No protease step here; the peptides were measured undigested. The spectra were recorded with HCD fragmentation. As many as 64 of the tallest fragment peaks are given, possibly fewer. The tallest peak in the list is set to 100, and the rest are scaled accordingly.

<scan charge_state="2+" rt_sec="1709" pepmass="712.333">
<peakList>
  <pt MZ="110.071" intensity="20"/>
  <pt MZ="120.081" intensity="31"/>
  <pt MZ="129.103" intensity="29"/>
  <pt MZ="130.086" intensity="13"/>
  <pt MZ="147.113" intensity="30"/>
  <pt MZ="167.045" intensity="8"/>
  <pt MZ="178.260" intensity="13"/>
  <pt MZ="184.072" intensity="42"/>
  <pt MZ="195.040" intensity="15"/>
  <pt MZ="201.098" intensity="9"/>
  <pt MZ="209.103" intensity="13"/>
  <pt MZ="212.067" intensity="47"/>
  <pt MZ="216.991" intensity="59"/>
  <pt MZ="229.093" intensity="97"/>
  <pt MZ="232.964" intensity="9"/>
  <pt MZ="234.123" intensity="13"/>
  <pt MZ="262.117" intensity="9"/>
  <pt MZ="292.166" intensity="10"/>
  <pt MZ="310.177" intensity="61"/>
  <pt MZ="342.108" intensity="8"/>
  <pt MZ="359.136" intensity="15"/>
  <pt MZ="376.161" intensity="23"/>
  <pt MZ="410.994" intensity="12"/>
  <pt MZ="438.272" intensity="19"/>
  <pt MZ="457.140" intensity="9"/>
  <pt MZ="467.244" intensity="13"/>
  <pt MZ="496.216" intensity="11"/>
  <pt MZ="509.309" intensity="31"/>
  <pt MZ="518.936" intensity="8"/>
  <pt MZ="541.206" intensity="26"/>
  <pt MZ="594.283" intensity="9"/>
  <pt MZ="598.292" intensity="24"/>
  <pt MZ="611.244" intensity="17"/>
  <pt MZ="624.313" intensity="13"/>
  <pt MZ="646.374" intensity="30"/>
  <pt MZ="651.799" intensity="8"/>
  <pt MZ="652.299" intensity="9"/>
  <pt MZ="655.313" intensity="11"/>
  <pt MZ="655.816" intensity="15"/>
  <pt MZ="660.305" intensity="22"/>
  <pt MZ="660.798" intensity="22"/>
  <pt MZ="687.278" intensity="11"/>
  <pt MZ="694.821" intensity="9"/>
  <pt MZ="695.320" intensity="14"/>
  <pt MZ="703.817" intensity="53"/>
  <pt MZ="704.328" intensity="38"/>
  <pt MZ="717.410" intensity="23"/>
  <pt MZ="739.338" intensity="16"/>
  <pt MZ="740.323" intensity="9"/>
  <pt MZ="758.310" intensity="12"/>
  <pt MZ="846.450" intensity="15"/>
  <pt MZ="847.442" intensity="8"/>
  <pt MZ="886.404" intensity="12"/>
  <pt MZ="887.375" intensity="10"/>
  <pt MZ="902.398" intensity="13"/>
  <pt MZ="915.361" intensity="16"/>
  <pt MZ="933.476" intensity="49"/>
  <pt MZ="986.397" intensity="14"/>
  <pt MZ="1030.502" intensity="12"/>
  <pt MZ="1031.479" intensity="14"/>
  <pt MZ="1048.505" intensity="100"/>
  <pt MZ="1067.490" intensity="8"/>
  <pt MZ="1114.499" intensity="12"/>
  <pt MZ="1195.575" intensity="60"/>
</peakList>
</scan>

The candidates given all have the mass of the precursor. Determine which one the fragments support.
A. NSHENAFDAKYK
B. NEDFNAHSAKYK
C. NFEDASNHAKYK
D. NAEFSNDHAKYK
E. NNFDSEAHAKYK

E, i.e. NNFDSEAHAKYK.

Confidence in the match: 99%
Assignments: 110.07: imm. H; 120.08: imm. F; 129.10: y1-18; 130.09: y1-17; 147.11: y1; 201.10: a2; 209.10: int(AH); 212.07: b2-17; 229.09: b2; 234.12: int(NF-28); 262.12: int(NF); 292.17: y2-18; 310.18: y2; 359.14: b3-17; 376.16: b3; 438.27: y3; 467.24: y8^2+; 509.31: y4; 598.29: y10^2+; 646.37: y5; 655.31: y11^2+; 655.82: y11^2+ isotope; 703.82: precursor-17^2+; 717.41: y6; 846.45: y7; 915.36: b8; 933.48: y8; 986.40: b9; 1030.50: y9-18; 1031.48: y9-17; 1048.51: y9; 1114.50: b10; 1195.58: y10